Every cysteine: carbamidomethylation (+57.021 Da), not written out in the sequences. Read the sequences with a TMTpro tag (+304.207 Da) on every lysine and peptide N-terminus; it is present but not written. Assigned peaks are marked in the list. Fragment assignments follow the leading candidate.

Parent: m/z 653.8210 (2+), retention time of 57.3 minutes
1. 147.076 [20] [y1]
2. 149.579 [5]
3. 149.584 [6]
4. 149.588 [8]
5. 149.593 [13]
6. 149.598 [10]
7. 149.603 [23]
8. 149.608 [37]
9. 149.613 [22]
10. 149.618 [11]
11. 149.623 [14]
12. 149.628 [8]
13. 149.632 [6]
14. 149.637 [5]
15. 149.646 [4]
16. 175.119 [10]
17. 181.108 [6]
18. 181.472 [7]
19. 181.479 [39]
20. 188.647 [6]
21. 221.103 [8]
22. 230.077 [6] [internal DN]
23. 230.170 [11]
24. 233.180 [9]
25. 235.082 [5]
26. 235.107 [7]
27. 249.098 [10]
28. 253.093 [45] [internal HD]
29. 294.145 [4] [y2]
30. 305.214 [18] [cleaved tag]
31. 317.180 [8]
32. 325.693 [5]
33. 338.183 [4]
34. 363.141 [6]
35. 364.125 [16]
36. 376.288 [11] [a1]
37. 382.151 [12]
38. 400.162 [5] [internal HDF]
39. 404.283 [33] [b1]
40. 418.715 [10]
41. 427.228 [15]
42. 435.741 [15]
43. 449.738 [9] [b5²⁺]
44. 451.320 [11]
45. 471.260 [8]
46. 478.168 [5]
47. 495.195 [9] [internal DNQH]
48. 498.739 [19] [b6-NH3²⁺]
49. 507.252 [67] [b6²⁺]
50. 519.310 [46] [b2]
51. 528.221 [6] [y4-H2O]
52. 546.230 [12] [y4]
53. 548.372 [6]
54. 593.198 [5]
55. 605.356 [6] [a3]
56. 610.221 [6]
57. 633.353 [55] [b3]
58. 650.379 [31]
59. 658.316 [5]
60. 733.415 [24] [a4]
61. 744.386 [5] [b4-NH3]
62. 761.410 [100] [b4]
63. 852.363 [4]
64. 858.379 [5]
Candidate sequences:
#1 VDNQHDFQ: 99%
Formula: C50[13C]7H84N14[15N]2O19
Theoretical neutral mass: 1305.6274 Da
Bonds covered: 7 of 7
Neutral mass: 1305.627 Da
Stretches of unproven order: none

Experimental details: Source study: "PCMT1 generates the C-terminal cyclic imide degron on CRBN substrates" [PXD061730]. Species listed for the study: Homo sapiens and Mus musculus. Experimental condition: run type: fraction series; material: hippocampus; tmt channels: wild type and Crbn knockout mice (4 each); fraction: 14. The sample was digested using trypsin. The spectra come from Orbitrap Eclipse, and fragmentation was by HCD.